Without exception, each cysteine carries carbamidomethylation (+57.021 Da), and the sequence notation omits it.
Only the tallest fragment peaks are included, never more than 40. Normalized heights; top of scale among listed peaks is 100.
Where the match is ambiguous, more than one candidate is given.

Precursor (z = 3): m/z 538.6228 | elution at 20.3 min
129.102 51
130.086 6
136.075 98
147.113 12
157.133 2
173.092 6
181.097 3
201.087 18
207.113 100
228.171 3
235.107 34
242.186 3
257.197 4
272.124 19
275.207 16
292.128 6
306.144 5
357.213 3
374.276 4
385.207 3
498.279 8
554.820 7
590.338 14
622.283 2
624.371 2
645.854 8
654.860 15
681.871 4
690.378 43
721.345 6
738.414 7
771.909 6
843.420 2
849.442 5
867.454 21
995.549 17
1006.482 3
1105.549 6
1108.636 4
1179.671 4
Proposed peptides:
* AYAEALKENSYVKK, probability 0.99
Mods: none
Molecular formula: C73H116N18O23
Calculated mass: 1612.8461 Da
Error: +0.3 ppm
Intensity explained: 94%
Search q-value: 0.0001
Taxon: Homo sapiens
Observed mass: 1612.847 Da
Annotation: {"147.11": "y1", "275.21": "y2", "374.28": "y3", "624.37": "y5", "738.41": "y6", "867.45": "y7", "995.55": "y8", "498.28": "y8^2", "1108.64": "y9", "554.82": "y9^2", "1179.67": "y10", "590.34": "y10^2", "654.86": "y11^2", "690.38": "y12^2", "771.91": "y13^2", "235.11": "b2", "306.14": "b3", "129.10": "y1-H2O", "130.09": "y1-NH3", "257.20": "y2-H2O", "849.44": "y7-H2O", "645.85": "y11-H2O^2", "681.87": "y12-NH3^2", "207.11": "a2", "173.09": "internal AE-CO", "201.09": "internal AE", "228.17": "internal VK", "242.19": "internal LK", "272.12": "internal AEA", "385.21": "internal AEAL", "136.08": "immonium Y"}

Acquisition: The sample comes from Homo sapiens. Recorded for this sample: material: right atrium biopsy; clinical group: mitral valve regurgitation; fraction: 12. The enzyme used for digestion was trypsin. The fragmentation method was HCD, and the measurements were made on Q Exactive.